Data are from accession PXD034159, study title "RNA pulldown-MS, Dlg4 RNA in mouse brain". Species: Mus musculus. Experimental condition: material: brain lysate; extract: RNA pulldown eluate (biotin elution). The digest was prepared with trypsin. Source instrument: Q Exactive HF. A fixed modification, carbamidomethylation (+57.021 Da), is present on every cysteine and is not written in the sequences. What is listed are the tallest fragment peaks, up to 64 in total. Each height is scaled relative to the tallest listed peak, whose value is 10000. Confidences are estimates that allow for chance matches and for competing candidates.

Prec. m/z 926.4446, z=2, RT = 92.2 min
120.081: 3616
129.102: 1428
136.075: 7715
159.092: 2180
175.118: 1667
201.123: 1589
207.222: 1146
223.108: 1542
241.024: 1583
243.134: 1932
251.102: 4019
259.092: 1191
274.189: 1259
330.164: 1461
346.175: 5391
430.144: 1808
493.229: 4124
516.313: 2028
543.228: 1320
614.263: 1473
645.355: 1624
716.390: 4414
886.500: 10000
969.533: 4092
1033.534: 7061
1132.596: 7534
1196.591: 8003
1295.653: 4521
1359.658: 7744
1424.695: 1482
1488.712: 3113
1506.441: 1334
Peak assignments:
* 175.118 = y1
* 274.189 = y2
* 516.313 = y4
* 645.355 = y5
* 716.390 = y6
* 886.500 = y8
* 1033.534 = y9
* 1196.591 = y10
* 1359.658 = y11
* 1488.712 = y12
* 251.102 = b2
* 493.229 = b4
* 969.533 = y9-CH4SO
* 1132.596 = y10-CH4SO
* 1295.653 = y11-CH4SO
* 1424.695 = y12-CH4SO
* 346.175 = b3-H2O
* 223.108 = a2
* 201.123 = int SL
* 243.134 = int LE
* 259.092 = int EE
* 330.164 = int SLE
* 136.075 = imm Y
Peptide: YSLEYYM[+15.9949]GLAEELVR (almost certain, 99%)
Molecular formula: C84H126N18O27S | Calculated mass: 1850.8761 Da | Mass error: -0.8 ppm | Order not shown by the fragments: Y1-S2, G8-L9, E12-L13